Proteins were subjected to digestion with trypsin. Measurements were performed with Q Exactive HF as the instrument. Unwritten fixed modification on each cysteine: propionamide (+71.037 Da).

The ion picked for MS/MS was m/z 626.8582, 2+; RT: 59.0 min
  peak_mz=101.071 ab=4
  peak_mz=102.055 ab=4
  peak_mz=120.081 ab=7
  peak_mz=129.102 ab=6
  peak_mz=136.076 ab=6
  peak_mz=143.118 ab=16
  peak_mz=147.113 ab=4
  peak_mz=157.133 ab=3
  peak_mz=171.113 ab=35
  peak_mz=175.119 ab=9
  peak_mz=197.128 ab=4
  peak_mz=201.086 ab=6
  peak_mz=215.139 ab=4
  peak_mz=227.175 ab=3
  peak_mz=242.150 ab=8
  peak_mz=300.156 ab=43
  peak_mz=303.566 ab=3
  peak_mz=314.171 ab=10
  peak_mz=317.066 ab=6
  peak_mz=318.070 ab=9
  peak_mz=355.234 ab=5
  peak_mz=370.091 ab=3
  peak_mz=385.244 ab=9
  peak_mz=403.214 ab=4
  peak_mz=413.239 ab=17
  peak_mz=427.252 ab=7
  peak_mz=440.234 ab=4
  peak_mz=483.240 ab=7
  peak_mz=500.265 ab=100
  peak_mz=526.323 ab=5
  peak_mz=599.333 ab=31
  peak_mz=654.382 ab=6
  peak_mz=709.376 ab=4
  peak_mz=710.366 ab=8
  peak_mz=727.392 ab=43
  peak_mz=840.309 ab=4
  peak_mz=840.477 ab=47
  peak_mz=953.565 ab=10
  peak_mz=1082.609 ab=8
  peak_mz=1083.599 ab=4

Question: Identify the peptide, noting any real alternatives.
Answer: {"VAEILQVPPMR": 0.99}

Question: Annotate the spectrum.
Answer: 175.12 [y1], 403.21 [y3], 500.27 [y4], 599.33 [y5], 727.39 [y6], 840.48 [y7], 953.57 [y8], 1082.61 [y9], 171.11 [b2], 300.16 [b3], 413.24 [b4], 526.32 [b5], 654.38 [b6], 483.24 [y4-NH3], 710.37 [y6-NH3], 143.12 [a2], 385.24 [a4], 197.13 [internal VP], 201.09 [internal AE], 227.18 [internal IL], 242.15 [internal LQ], 314.17 [internal AEI], 355.23 [internal ILQ], 427.25 [internal AEIL], 101.07 [Q immonium], 102.06 [E immonium]

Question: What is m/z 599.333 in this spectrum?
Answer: You are looking at y5 at m/z 599.333, which corresponds to the last 5 residues (VPPMR), charge 1+.

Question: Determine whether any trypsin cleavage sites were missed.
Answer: No site was missed.